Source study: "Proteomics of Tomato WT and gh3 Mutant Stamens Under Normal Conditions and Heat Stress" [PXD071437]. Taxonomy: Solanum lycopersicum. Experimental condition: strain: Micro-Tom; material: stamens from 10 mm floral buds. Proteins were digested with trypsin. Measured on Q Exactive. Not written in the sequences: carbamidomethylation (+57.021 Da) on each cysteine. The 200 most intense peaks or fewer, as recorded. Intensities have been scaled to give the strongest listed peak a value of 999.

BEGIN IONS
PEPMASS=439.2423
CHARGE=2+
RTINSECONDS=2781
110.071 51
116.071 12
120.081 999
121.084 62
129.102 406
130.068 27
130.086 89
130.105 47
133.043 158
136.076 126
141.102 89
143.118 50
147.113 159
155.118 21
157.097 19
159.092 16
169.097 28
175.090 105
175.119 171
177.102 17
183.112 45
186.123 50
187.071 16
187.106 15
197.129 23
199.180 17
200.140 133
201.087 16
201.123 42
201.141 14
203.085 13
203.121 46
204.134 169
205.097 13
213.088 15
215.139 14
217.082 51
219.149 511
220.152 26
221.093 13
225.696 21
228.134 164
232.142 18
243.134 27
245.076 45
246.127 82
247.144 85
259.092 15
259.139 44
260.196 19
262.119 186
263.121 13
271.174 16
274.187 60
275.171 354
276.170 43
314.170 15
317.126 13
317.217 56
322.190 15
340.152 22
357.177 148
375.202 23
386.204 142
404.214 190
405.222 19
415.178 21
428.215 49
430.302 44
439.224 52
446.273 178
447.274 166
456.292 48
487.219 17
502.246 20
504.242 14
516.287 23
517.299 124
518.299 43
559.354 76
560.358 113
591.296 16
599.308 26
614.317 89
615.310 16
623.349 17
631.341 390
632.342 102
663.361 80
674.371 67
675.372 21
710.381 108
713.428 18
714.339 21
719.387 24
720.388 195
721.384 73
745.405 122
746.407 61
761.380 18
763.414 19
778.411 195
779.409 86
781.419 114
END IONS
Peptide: VFNIEAGK
Confidence in the match: firm
PTMs: none; Formula: C40H64N10O12; Share of listed intensity explained: 60%; Bond coverage: 7 of 7; Protein: Uncharacterized protein (A0A3Q7HX94); Taxon: Solanum lycopersicum
Interpreted peaks: 120.08 Imm-F | 121.08 Imm-F+i | 129.10 y(1)-H2O | 130.09 y(1)-NH3 | 130.11 y(1)-H2O+i | 147.11 y(1) | 186.12 y(2)-H2O | 187.11 y(2)-NH3 | 200.14 internal NI-CO | 201.09 internal EA | 201.14 internal NI-CO+i | 204.13 y(2) | 215.14 internal IE-CO | 219.15 a(2) | 220.15 a(2)+i | 228.13 internal NI | 243.13 internal IE | 247.14 b(2) | 262.12 internal FN | 263.12 internal FN+i | 275.17 y(3) | 314.17 internal IEA | 357.18 internal NIE | 375.20 internal FNI | 386.20 y(4)-H2O | 404.21 y(4) | 428.22 internal NIEA | 504.24 internal FNIE | 517.30 y(5) | 518.30 y(5)+i | 614.32 y(6)-NH3 | 631.34 y(6) | 632.34 y(6)+i | 714.34 b(7)-NH3 | 761.38 y(7)-NH3 | 778.41 y(7) | 779.41 y(7)+i
Probably mixed in: GVCIGITR, 2+, precursor 438.24. Ions: 157.10 b(2) | 175.12 y(1) | 317.13 b(3) | 446.27 y(4) | 559.35 y(5) | 719.39 y(6)